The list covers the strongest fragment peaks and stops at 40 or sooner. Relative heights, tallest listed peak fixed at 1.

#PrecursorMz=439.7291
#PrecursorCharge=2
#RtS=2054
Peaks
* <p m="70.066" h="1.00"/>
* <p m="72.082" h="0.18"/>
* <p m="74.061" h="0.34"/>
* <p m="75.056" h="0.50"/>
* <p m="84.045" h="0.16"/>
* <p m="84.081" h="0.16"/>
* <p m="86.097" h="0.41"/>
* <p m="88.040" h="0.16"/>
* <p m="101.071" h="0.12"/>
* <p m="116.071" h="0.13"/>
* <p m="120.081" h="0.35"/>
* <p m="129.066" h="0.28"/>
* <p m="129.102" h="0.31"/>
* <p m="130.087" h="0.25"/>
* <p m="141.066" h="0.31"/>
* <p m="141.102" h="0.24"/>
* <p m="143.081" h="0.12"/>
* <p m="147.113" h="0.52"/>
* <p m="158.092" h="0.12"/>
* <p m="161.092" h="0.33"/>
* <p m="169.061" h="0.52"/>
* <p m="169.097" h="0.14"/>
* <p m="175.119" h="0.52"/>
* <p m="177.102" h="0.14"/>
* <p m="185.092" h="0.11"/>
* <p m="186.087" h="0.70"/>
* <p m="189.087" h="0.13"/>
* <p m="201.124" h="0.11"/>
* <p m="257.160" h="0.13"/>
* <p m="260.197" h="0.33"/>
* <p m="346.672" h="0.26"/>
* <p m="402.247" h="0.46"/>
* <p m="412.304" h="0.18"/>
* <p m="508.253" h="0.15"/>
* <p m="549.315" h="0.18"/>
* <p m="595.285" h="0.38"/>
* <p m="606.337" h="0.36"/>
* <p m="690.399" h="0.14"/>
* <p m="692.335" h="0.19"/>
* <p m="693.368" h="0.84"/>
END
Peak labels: y1 +R 175.119, y4 +GAV 402.247, y5 +F 549.315, y6 +G 606.337, y7 +S 693.368, b2 +GQ 186.087, y2-NH3 257.160, b2-NH3 169.061, a2 158.092, imm V 72.082, imm Q-NH3 84.045, imm Q 101.071, imm F 120.081
Potential peptides:
1. GQSGFGAVR - very strong, 99%
Mods: none | Formula: C37H59N13O12 | Theoretical neutral mass: 877.4406 Da | Intensity explained: 39% | Bonds covered: 5 of 8 | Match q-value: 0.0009 | Protein: Calponin-like protein OV9M (clik-1, Q23050) | Organism: Caenorhabditis elegans | Neutral mass: 877.444 Da

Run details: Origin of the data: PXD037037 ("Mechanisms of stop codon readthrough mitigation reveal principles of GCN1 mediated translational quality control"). Organisms in this study: Caenorhabditis elegans and Homo sapiens. Worm lysates were used for GFP-Trap or UV-crosslinked biotinylated-probe mRNA pull-down. Bound proteins were digested on-bead with the iST kit (trypsin) and measured label-free on a Q Exactive HF. Proteolysis was carried out with trypsin. Fragmentation: HCD; instrument: Q Exactive HF.